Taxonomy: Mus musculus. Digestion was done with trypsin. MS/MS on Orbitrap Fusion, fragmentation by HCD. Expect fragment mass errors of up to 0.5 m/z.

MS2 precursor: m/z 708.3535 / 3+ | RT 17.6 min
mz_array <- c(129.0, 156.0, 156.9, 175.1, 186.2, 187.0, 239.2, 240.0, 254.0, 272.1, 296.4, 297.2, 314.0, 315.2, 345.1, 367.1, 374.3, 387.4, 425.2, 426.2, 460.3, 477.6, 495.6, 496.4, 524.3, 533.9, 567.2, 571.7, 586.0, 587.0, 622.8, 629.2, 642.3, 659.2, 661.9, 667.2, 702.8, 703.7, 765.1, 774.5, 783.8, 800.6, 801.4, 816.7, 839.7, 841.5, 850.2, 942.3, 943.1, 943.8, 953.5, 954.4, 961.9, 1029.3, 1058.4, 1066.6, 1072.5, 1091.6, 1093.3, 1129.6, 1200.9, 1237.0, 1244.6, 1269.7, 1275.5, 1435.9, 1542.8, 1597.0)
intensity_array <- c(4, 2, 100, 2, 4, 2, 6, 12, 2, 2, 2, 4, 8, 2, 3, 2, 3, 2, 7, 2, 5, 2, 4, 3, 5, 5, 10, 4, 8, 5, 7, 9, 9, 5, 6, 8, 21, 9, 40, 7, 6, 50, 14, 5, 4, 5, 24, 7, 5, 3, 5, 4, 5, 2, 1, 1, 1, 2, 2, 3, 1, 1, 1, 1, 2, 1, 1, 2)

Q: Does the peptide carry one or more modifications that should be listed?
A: Yes. Reportable: cyclisation to pyroglutamate on the N-terminus.

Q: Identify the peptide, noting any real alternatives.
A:
* [-17.0265]-QQGQVAGARGPHGGPSQPTGPR | confident

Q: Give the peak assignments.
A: 156.9: y1-H2O, 240.0: b2, 297.2: b3, 425.2: b4, 426.2: b4 iso1, 524.3: b5, 567.2: y18³⁺ or a6, 702.8: p-H2O³⁺, 765.1: y16²⁺, 800.6: y17²⁺, 850.2: y18²⁺, 953.5: y10, 1244.6: y13